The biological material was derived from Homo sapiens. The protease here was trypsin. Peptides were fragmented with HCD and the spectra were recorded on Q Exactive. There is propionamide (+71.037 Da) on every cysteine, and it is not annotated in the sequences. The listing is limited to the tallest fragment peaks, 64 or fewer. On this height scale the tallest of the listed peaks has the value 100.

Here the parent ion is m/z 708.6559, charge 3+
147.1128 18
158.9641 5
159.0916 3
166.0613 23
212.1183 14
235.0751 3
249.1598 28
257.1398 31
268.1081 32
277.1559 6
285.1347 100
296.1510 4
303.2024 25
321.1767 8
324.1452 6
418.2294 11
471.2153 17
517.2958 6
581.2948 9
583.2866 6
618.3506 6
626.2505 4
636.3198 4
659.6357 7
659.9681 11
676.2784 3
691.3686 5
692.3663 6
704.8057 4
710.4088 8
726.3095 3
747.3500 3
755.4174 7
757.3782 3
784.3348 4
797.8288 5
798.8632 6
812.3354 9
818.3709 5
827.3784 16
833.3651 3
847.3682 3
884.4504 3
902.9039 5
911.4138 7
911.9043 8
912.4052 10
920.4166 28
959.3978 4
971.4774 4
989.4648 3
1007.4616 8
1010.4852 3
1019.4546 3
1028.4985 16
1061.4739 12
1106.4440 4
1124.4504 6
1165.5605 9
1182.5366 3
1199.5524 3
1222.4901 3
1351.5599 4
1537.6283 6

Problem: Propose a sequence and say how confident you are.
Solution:
1) FHWGSTNEHGSEHTVDGVK [very high, 99%]

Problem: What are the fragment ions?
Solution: 147.1128 y1+, 303.2024 y3+, 418.2294 y4+, 517.2958 y5+, 618.3506 y6+, 884.4504 y8+, 971.4774 y9+, 1028.4985 y10+, 1165.5605 y11+, 583.2866 y11++, 798.8632 y15++, 827.3784 y16++, 920.4166 y17++, 659.6357 y18+++, 285.1347 b2+, 471.2153 b3+, 959.3978 b8+, 1010.4852 y10-H2O+, 818.3709 y16-H2O++, 911.4138 y17-H2O++, 911.9043 y17-NH3++, 812.3354 b7-H2O+, 1222.4901 b11-H2O+, 1351.5599 b12-H2O+, 676.2784 b12-H2O++, 257.1398 a2+, 296.1510 int. HW-CO, 324.1452 int. HW, 159.0916 immonium W, 659.9681 y18+++ M+1, 912.4052 y17-NH3++ M+1